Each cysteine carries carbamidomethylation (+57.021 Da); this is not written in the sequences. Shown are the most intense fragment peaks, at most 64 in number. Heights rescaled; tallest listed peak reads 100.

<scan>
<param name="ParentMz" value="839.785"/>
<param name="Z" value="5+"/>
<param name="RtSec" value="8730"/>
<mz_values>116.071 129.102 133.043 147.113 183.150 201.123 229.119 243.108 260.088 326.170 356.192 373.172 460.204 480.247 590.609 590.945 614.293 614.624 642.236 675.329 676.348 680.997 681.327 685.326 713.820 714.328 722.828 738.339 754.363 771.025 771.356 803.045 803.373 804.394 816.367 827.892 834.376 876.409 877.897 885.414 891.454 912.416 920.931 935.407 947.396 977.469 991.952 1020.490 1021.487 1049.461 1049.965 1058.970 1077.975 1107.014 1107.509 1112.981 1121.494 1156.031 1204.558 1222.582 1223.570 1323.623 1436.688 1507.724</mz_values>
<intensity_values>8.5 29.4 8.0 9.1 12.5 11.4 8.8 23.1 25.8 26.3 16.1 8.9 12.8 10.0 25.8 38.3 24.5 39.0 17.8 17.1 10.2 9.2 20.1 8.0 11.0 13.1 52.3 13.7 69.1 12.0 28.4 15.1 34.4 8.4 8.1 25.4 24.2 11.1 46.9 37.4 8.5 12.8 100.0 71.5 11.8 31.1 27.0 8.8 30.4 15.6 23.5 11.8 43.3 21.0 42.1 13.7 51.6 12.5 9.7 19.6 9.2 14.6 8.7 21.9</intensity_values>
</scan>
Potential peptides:
#1 KSEDSKKPADDQDPIDALSGDLDSCPSTTETSQNTAKDK: 0.99
Modified residues: only the fixed ones; Chemical formula: C169H276N48O74S; Bond coverage: 19 of 38; Species: Homo sapiens; Precursor neutral mass: 4193.889 Da
Ions assigned: y1-H2O+ 129.102 | immonium C(cam) 133.043 | y1+ 147.113 | LS internal 201.123 | ID internal 229.119 | QN internal 243.108 | SGD internal 260.088 | DPI internal 326.170 | LSGD internal 373.172 | b4+ 460.204 | b16+++ 590.609 | b16+++ iso1 590.945 | b17+++ 614.293 | b17+++ iso1 614.624 | PADDQD internal 642.236 | b6+ 675.329 | b19+++ 680.997 | b19+++ iso1 681.327 | b13-H2O++ 713.820 | b13-NH3++ 714.328 | b13++ 722.828 | b21+++ 738.339 | y14++ 754.363 | b14++ 771.356 | b15++ 827.892 | y15++ 834.376 | b16-H2O++ 876.409 | y16++ 877.897 | b16++ 885.414 | y8+ 891.454 | b17-NH3++ 912.416 | b17++ 920.931 | y17++ 935.407 | b18++ 977.469 | y18++ 991.952 | y19++ 1049.461 | y19++ iso1 1049.965 | y20++ 1077.975 | b21++ 1107.014 | b21++ iso1 1107.509 | y21-NH3++ 1112.981 | y21++ 1121.494 | y11+ 1222.582 | y12+ 1323.623 | y14+ 1507.724

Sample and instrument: The sample analysed here came from Homo sapiens. The sample: material: cell line; strain: PEO4. Digestion enzyme: trypsin. Peptide fragmentation: HCD.